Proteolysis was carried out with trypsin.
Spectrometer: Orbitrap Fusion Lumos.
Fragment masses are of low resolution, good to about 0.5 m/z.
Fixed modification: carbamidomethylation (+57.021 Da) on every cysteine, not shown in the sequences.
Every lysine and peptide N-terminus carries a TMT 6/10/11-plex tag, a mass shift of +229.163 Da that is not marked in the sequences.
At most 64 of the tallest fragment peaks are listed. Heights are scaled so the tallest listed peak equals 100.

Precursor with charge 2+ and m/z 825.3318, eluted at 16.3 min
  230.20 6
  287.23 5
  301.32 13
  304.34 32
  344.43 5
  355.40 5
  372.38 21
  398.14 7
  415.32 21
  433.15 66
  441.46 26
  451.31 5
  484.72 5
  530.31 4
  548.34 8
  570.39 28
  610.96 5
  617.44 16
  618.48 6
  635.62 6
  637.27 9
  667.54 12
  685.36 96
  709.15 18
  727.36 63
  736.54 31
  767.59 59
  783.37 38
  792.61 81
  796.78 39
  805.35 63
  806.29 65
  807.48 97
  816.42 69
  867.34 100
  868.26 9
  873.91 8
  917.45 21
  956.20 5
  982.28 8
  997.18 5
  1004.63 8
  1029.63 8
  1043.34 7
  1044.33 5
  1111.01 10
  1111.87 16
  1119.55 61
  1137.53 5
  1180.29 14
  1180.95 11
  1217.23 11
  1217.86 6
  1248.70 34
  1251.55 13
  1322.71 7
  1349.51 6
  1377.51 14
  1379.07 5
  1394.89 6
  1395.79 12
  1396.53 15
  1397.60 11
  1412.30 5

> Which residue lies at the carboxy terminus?
R, arginine.

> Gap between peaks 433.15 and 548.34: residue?
The difference is 115.19, which corresponds to aspartate (D), residue mass 115.03.

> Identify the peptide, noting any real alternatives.
AAS(ph)EDMTSDEER
Match probability: 99%

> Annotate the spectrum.
287.23  y2-NH3
301.32  b1
304.34  y2
344.43  a2
355.40  b2-NH3
372.38  b2
415.32  y3-H2O
433.15  y3
441.46  b3-H3PO4
530.31  y4-H2O
548.34  y4
570.39  b4-H3PO4
617.44  y5-H2O
635.62  y5
685.36  b5-H3PO4
736.54  y6
783.37  b5
816.42  p-H2O²⁺
867.34  y7
868.26  y7 M+1
917.45  b7-H3PO4
1004.63  b8-H3PO4
1119.55  b9-H3PO4
1248.70  b10-H3PO4
1251.55  y11-H3PO4
1349.51  y11
1377.51  b11-H3PO4

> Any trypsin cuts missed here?
Missed cleavages: none.

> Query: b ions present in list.
b1, b2 and b5.

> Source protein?
Protein capicua homolog (CIC, Q96RK0), residues 1338 to 1349.